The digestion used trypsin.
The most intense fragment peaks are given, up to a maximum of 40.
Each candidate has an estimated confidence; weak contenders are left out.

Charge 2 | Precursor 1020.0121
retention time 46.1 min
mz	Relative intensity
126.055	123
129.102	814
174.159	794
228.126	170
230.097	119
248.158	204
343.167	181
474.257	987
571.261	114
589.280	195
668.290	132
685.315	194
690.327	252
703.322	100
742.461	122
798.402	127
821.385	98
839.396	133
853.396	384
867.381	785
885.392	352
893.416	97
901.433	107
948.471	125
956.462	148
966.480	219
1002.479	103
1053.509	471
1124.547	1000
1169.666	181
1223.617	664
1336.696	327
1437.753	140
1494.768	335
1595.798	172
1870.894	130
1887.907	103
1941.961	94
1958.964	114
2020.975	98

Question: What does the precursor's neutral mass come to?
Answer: Using (m/z − 1.00728) × 2, the mass is 2038.010 Da.

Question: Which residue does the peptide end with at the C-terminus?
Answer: Lysine [K].

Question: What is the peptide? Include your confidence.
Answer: INDTTGTLVASLYTDPETK (high)

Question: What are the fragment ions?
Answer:
| m/z | ion |
|---|---|
| 129.102 | y1-H2O |
| 248.158 | y2 |
| 343.167 | b3 |
| 474.257 | y4 |
| 571.261 | y5-H2O |
| 589.280 | y5 |
| 685.315 | b7-H2O |
| 690.327 | y6 |
| 703.322 | b7 |
| 798.402 | y15++ |
| 853.396 | y7 |
| 948.471 | y8-H2O |
| 966.480 | y8 |
| 1053.509 | y9 |
| 1124.547 | y10 |
| 1223.617 | y11 |
| 1336.696 | y12 |
| 1437.753 | y13 |
| 1494.768 | y14 |
| 1595.798 | y15 |

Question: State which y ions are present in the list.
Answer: y2, y4, y5, y6, y7, y8, y9, y10, y11, y12, y13, y14 and y15.

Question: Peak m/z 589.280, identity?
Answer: That peak, m/z 589.280, is y5: the last 5 residues (DPETK), charge 1+.